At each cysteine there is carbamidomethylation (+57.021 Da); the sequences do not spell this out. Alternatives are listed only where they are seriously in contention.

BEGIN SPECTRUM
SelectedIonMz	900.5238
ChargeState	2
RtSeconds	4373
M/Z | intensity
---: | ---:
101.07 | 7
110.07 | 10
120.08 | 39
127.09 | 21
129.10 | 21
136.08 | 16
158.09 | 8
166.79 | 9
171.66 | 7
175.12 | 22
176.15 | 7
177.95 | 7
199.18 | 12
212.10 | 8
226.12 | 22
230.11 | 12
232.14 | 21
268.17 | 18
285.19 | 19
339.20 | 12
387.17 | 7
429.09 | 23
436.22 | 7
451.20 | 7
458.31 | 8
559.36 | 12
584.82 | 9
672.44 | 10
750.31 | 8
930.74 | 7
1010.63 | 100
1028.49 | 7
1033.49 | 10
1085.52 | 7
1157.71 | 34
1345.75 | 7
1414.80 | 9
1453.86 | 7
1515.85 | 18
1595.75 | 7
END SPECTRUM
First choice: [Carbamyl]-IKTQEFPQILTLIGR
Est. probability: 99%
Chemical formula: C82H138N22O23 | Calculated mass: 1799.0305 Da | Explained intensity: 66% | Bond coverage: 9 of 14 | From protein: Endoplasmic reticulum aminopeptidase 1 (ERAP1, Q9NZ08) | Location: 827-841 | Order taken from the database: I1-K2, Q4-E5, P7-I9
Matched peaks: 1010.63 -> y9, 120.08 -> immonium F, 1157.71 -> y10, 226.12 -> PQ internal, 175.12 -> y1, 129.10 -> a1, 232.14 -> y2, 285.19 -> b2, 1515.85 -> y13, 268.17 -> b2-NH3, 339.20 -> PQI internal, 559.36 -> y5, 230.11 -> TQ internal, 672.44 -> y6, 1414.80 -> y12, 158.09 -> y1-NH3, 458.31 -> y4, 212.10 -> TQ-H2O internal, 101.07 -> immonium Q

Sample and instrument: The sample derives from Homo sapiens. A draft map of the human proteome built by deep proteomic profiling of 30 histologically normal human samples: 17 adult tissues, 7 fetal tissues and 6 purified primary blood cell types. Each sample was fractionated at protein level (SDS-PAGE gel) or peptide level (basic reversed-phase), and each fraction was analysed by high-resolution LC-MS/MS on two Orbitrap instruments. Experimental condition: clinical group: histologically normal; time: adult; material: platelets; extract: SDS-PAGE gel protein fractionation; method: gel fractionation, LTQ Orbitrap Velos; fraction: 34. The peptides result from digestion with trypsin. The method of fragmentation was HCD.